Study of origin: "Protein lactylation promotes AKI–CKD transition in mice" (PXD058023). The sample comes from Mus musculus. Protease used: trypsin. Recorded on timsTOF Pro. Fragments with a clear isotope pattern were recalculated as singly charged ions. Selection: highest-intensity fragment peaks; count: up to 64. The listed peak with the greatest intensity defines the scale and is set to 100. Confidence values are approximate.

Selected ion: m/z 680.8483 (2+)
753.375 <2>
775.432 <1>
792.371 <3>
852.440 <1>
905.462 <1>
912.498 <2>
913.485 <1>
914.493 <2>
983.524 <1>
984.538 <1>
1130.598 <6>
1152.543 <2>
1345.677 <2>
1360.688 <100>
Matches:
1. TEFAHK(hib)IWDK, 40%
Neutral mass: 1359.682 Da
Ions assigned: 1360.688 [p]; 1130.598 [y8]; 912.498 [y6]; 775.432 [y5]; 983.524 [y7]; 913.485 [b7]